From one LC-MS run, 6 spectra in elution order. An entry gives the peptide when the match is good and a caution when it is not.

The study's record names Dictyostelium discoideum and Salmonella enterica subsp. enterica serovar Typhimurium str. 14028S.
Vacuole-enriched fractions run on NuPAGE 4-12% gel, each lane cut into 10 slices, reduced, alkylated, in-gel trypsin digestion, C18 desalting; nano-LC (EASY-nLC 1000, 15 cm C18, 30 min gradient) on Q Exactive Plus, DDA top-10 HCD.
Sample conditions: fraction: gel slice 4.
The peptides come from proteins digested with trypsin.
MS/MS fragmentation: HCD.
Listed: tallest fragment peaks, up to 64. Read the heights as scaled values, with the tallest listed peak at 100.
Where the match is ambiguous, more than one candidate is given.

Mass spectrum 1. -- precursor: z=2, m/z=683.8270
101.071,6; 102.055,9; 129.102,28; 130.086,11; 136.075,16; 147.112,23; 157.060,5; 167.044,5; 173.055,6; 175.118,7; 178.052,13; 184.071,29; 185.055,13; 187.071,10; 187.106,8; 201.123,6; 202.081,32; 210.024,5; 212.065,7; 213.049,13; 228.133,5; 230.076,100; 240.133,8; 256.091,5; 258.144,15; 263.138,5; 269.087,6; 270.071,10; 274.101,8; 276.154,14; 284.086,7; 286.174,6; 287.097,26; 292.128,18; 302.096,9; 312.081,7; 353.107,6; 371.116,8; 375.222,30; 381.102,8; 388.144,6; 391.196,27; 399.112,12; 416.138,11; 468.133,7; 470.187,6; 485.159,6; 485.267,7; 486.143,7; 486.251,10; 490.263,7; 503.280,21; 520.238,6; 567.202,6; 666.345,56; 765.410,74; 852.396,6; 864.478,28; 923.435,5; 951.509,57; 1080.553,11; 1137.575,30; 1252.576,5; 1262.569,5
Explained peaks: y1+ 147.11, y2+ 276.15, y3+ 375.22, y4+ 503.28, y5+ 666.35, y6+ 765.41, y7+ 864.48, y8+ 951.51, y9+ 1080.55, y10+ 1137.58, b2+ 230.08, b3+ 287.10, b4+ 416.14, y1-H2O+ 129.10, y1-NH3+ 130.09, y2-H2O+ 258.14, y4-H2O+ 485.27, y4-NH3+ 486.25, b2-H2O+ 212.07, b2-NH3+ 213.05, b3-H2O+ 269.09, b3-NH3+ 270.07, b4-NH3+ 399.11, b5-H2O+ 485.16, b5-NH3+ 486.14, a2+ 202.08, a4+ 388.14, internal N(deam)G 173.06, internal GE 187.07, internal SV 187.11, internal QV 228.13, internal GES-H2O 256.09, internal VY 263.14, internal GES 274.10, internal N(deam)GE-H2O 284.09, internal SVV 286.17, internal YQ 292.13, internal N(deam)GE 302.10, internal VYQ 391.20, internal VVYQ 490.26, internal YQVE 520.24, immonium Q 101.07, immonium E 102.06, immonium Y 136.08
Proposed peptides:
1) NN(deam)GESVVYQVEK, very likely
2) N(deam)NGESVVYQVEK, long shot

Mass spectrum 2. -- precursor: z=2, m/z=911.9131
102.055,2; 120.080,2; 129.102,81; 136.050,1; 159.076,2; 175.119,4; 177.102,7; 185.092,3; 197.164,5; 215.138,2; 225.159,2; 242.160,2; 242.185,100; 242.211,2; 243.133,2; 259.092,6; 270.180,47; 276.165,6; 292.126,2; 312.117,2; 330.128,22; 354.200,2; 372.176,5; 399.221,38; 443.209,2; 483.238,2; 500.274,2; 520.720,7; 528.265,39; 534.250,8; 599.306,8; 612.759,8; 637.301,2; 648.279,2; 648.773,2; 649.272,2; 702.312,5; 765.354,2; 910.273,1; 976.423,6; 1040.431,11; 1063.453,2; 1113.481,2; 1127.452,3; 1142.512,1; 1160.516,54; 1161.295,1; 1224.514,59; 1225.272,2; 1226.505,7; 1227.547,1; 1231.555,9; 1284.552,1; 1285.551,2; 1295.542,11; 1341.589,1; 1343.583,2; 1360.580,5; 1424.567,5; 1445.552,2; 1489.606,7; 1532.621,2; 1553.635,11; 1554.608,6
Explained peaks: y1+ 175.12, y2+ 276.17, y4+ 534.25, y5+ 649.27, y8+ 1040.43, y8++ 520.72, y9+ 1127.45, y10+ 1224.51, y10++ 612.76, y11+ 1295.54, y11++ 648.28, y13+ 1553.64, b2+ 270.18, b3+ 399.22, b4+ 528.27, b5+ 599.31, y10-CH4SO+ 1160.52, y11-CH4SO+ 1231.56, a1+ 129.10, a2+ 242.19, internal PS 185.09, internal IE-CO 215.14, internal IE 243.13, internal EE 259.09, internal EEA-H2O 312.12, internal EEA 330.13, internal IEE 372.18, internal IEEA 443.21, immonium E 102.06, immonium F 120.08
Proposed peptides:
1) (cam)-VIEEAPSPFM(ox)DEETR, likely

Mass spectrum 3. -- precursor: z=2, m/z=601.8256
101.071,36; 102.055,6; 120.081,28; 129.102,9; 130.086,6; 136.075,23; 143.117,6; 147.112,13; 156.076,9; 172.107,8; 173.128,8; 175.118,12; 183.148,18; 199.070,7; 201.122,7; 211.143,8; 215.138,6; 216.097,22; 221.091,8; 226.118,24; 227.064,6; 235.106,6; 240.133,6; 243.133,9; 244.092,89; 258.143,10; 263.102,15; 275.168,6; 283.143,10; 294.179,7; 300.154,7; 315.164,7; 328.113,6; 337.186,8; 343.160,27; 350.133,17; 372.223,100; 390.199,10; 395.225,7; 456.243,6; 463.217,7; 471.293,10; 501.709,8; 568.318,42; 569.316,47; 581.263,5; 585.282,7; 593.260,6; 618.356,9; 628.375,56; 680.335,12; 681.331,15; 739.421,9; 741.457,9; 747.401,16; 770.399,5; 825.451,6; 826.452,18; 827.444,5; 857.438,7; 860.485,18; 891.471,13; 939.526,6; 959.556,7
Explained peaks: y1+ 147.11, y2+ 275.17, y3+ 372.22, y4+ 471.29, y5+ 618.36, y6+ 747.40, y7+ 860.49, y8+ 959.56, b2+ 244.09, b3+ 343.16, b4+ 456.24, b5+ 585.28, y1-H2O+ 129.10, y1-NH3+ 130.09, y2-NH3+ 258.14, a1+ 101.07, a2+ 216.10, a3+ 315.16, internal LE-CO 215.14, internal PQ 226.12, internal LE 243.13, internal LEF 390.20, immonium E 102.06, immonium F 120.08
Proposed peptides:
1) (cam)-ADVLEFVPQK, toss-up
2) AD(cam)VLEFVPQK, long shot

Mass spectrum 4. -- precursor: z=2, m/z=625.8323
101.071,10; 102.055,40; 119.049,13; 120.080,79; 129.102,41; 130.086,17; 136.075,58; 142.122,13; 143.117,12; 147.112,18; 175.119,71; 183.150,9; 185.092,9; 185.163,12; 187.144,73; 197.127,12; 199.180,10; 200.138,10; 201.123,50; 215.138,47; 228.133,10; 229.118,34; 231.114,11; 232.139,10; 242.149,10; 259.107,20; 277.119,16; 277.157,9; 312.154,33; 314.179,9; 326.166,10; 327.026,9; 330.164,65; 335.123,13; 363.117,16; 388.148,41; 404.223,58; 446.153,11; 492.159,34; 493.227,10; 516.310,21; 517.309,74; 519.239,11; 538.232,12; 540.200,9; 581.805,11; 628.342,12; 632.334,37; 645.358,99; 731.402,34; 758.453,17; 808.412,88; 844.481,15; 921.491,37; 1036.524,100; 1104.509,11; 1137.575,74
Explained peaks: y1+ 175.12, y4+ 516.31, y5+ 645.36, y6+ 808.41, y7+ 921.49, y8+ 1036.52, y9+ 1137.58, b2+ 215.14, b3+ 330.16, y5-H2O++ 314.18, b2-H2O+ 197.13, b3-H2O+ 312.15, a2+ 187.14, internal DL-CO 201.12, internal DL 229.12, internal TDLY 493.23, immonium E 102.06, immonium Y 136.08
Proposed peptides:
1) ITDLYEVLQ(deam)R, very likely

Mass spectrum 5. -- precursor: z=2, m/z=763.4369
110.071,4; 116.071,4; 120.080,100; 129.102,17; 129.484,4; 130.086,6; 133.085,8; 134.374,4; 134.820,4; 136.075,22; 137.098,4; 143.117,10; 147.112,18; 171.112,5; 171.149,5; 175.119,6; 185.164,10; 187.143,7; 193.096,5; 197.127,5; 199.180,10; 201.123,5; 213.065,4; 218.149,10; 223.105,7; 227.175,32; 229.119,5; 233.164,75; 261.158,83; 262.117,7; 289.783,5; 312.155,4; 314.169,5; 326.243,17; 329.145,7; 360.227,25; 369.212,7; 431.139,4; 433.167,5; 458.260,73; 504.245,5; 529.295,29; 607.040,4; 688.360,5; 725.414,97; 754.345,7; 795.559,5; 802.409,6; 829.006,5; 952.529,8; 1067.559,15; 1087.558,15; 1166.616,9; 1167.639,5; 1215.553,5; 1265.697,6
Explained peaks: y1+ 147.11, y2+ 218.15, y4+ 458.26, y5+ 529.30, y7+ 725.41, y9+ 952.53, y10+ 1067.56, y11+ 1166.62, y12+ 1265.70, b2+ 261.16, b3+ 360.23, b6+ 688.36, y1-H2O+ 129.10, y1-NH3+ 130.09, y2-NH3+ 201.12, a2+ 233.16, internal VA-CO 143.12, internal VA 171.11, internal PV 197.13, internal APE(me) 312.16, internal VVD 314.17, internal VDN 329.15, immonium F 120.08
Proposed peptides:
1) FIVVDNIPVAPE(me)AK, very likely

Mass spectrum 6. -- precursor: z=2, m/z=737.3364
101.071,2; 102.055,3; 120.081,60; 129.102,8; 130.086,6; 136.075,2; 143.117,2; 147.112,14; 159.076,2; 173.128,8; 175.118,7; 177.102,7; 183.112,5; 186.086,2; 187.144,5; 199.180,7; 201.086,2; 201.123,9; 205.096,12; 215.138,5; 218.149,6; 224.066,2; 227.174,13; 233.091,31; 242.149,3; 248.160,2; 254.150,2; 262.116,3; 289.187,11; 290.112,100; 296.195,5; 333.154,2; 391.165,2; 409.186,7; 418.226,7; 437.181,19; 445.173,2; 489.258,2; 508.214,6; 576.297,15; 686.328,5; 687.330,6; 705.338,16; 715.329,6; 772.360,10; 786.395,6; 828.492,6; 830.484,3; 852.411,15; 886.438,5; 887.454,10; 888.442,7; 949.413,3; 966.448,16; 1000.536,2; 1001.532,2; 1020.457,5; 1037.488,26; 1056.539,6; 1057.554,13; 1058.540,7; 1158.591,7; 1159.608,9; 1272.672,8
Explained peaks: y1+ 147.11, y2+ 218.15, y3+ 289.19, y4+ 418.23, y6+ 576.30, y7+ 705.34, y8+ 852.41, y9+ 966.45, y10+ 1037.49, b2+ 233.09, b3+ 290.11, b4+ 437.18, b5+ 508.21, y1-H2O+ 129.10, y1-NH3+ 130.09, y2-NH3+ 201.12, y7-H2O+ 687.33, y10-NH3+ 1020.46, a2+ 205.10, a3+ 262.12, a4+ 409.19, internal SA 159.08, internal AN 186.09, internal AE 201.09, internal FAN 333.15, immonium E 102.06, immonium F 120.08
Proposed peptides:
1) (fo)-GFGFANFESAEAAK, very likely